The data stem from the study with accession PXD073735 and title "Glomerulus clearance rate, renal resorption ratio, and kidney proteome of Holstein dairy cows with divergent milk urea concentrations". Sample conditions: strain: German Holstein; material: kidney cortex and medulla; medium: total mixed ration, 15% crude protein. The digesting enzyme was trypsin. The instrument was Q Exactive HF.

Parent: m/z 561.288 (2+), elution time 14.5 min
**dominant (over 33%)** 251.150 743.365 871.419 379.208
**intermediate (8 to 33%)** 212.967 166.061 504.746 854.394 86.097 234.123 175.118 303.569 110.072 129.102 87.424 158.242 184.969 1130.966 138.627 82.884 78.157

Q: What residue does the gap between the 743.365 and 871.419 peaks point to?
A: For a gap of 128.054, the match is glutamine (Q), with residue mass 128.059.

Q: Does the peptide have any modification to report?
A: No, nothing to report.

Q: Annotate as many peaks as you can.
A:
| m/z | ion |
|---|---|
| 251.150 | b2 |
| 743.365 | y6 |
| 871.419 | y7 |
| 379.208 | b3 |
| 504.746 | y8++ |
| 854.394 | y7-NH3 |
| 86.097 | Imm-L/I |
| 175.118 | y1 |
| 110.072 | Imm-H |

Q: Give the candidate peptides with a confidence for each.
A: LHQPDEVQR - 0.99

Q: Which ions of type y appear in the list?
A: y1, y6, y7 and y8.